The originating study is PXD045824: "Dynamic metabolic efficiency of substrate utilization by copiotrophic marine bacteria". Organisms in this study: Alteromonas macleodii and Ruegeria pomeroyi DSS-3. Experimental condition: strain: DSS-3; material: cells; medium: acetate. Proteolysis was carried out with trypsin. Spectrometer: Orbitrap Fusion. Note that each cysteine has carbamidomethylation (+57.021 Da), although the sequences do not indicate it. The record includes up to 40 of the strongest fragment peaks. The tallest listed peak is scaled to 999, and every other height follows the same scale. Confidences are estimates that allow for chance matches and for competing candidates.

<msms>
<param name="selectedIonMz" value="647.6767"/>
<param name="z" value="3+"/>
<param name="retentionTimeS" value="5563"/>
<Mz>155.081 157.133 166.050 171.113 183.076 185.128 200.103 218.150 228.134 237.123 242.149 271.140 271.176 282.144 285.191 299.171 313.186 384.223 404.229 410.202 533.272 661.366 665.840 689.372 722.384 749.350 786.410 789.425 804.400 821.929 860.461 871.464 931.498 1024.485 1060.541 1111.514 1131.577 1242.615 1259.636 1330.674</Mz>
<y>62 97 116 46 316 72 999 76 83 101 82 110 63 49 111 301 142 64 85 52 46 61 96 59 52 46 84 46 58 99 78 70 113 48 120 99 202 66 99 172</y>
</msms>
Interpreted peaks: 218.150 -> y2; 404.229 -> y3; 533.272 -> y4; 661.366 -> y5; 789.425 -> y6; 860.461 -> y7; 931.498 -> y8; 1060.541 -> y9; 1131.577 -> y10; 1259.636 -> y11; 1330.674 -> y12; 665.840 -> y12²⁺; 722.384 -> y13²⁺; 786.410 -> y15²⁺; 821.929 -> y16²⁺; 871.464 -> y17²⁺; 200.103 -> b2; 299.171 -> b3; 1242.615 -> y11-NH3; 183.076 -> b2-NH3; 282.144 -> b3-NH3; 410.202 -> b5-NH3; 271.176 -> a3; 157.133 -> int AI-CO; 171.113 -> int VA; 185.128 -> int AI; 228.134 -> int QV; 242.149 -> int GAI; 271.140 -> int AQA; 313.186 -> int IAQ; 384.223 -> int AIAQ
Peptide matches:
- AQVAGAIAQAEAAQKEWAK (near certain, 99%)
Mods: none | Monoisotopic mass: 1940.0116 Da | Matched intensity: 85% | Cleavages seen: 15 of 18 | From protein: Succinate-semialdehyde dehydrogenase (gabD-2, Q5LN84) | Taxon: Ruegeria pomeroyi | Stretches of unproven order: A1-Q2, G5-A6, A18-K19